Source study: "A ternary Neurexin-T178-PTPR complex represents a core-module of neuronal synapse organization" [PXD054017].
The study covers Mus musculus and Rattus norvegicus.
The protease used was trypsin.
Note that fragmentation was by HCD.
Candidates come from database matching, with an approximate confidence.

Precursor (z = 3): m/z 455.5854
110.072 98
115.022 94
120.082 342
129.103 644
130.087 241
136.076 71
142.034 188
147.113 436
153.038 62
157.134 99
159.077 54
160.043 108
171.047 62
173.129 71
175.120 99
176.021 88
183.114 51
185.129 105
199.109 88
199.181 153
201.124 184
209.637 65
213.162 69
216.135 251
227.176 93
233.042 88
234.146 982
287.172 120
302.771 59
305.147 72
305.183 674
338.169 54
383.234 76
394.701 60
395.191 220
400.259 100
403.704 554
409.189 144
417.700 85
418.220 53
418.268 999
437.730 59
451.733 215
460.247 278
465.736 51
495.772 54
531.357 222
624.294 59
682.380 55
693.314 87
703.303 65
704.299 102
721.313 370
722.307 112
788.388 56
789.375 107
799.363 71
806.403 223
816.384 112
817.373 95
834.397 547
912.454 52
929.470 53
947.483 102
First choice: DLKPENLLLASK + an aluminium ion in place of three protons (+23.958 Da) (site open) [high]
Observed mass: 1363.734 Da
Labelled peaks:
y(1)-H2O	129.103
y(1)-NH3	130.087
y(1)	147.113
internal LA-CO	157.134
internal AS	159.077
internal LA	185.129
internal LL-CO	199.181
y(4)-NH3²⁺	201.124
y(4)²⁺	209.637
y(2)-H2O	216.135
internal LL	227.176
y(2)	234.146
y(3)-H2O	287.172
y(3)	305.183
y(4)-H2O	400.259
b(7)-NH3²⁺	409.189
b(7)²⁺	417.700
y(4)	418.268
b(8)-NH3²⁺	465.736
y(5)	531.357
a(6)	693.314
b(6)-H2O	703.303
b(6)	721.313
a(7)	806.403
b(7)-H2O	816.384
b(7)-NH3	817.373
b(7)	834.397
b(8)-H2O	929.470
b(8)	947.483